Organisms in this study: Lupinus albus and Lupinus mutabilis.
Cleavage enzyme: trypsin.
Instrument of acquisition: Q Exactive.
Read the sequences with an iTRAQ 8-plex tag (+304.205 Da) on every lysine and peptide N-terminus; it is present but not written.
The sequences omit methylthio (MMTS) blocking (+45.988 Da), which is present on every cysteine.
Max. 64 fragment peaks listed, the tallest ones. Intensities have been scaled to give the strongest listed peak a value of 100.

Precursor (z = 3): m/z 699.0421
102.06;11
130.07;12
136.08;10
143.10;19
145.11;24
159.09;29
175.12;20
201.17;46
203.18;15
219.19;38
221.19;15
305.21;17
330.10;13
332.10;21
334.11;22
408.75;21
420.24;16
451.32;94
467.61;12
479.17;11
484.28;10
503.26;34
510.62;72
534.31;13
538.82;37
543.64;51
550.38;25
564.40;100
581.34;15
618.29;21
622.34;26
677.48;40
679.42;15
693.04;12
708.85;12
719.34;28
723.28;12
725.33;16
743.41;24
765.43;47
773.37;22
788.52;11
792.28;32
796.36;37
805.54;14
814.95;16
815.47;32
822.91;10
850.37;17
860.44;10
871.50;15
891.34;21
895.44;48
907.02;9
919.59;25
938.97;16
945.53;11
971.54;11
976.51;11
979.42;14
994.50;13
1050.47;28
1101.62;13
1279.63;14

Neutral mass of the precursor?
It is 2094.104 Da, since (m/z − 1.00728) × 3 gives that value.

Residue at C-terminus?
K (lysine).

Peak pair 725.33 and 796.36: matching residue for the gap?
Subtraction gives 71.03, which matches the residue mass of alanine (A) (71.04).

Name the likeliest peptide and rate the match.
CAEAAVVGVEHEVK (99%)

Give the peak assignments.
451.32 y1, 550.38 y2, 679.42 y3, 408.75 y4(2+), 945.53 y5, 1101.62 y7, 725.33 b4, 796.36 b5, 895.44 b6, 994.50 b7, 1279.63 b10, 708.85 b11(2+), 773.37 b12(2+), 822.91 b13(2+), 693.04 p-H2O(3+), 305.21 intact tag
Apparently also in the isolation window: DHSKPVQEVIAEMTDGGVDR (4+), giving 503.26 y5, 618.29 y6, 850.37 y8, 979.42 y9